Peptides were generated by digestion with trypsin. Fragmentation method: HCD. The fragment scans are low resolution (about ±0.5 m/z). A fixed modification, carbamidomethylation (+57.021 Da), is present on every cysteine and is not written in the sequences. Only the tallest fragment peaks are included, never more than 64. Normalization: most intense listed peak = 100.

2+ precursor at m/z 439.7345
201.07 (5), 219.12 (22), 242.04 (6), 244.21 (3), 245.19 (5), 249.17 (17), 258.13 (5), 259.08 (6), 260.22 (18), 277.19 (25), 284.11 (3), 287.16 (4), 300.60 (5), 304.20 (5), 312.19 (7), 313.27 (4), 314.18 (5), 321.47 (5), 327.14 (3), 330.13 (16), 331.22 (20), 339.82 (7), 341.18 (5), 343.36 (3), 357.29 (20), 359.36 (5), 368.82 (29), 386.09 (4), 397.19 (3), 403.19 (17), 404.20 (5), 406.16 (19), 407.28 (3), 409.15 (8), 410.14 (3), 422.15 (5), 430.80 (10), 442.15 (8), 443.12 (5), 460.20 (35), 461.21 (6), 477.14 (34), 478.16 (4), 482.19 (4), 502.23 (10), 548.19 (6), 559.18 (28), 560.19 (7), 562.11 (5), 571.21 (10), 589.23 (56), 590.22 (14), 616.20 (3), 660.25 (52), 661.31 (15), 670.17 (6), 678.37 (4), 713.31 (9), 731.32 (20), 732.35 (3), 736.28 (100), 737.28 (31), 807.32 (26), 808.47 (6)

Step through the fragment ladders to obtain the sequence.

With a charge of 2+, the precursor at m/z 439.7345 amounts to 877.454 Da as a neutral molecule.

Reading from the C-terminal end, the y series starts at water plus a proton (19.018):
y2 260.22: +241.20 = a gap that may be K/Q + L/I (this step gives no order)
y3 331.22: +71.00 = A
y4 460.20: +128.98 = E
y5 589.23: +129.03 = E
y6 736.28: +147.05 = F
y7 807.32: +71.04 = A
Going from the last y ion to the whole peptide (MH+): 71.14 = A

Result: AAFEEA[241.20 Da], incomplete where a mass is shown.

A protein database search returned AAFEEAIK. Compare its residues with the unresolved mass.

241.20 Da is IK, whose residues add up to 241.179.
Total: 877.455 Da calculated, 877.454 Da from the precursor.

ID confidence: 0.99
Peak identities: y2 at 260.22, y3-NH3 at 314.18, y3 at 331.22, y6++ at 368.82, precursor-H2O++ at 430.80, y4-H2O at 442.15, y4 at 460.20, y4 isotope at 461.21, b5 at 548.19, y5-H2O at 571.21, y5 at 589.23, y5 isotope at 590.22, y6 at 736.28, y6 isotope at 737.28, y7 at 807.32, y7 isotope at 808.47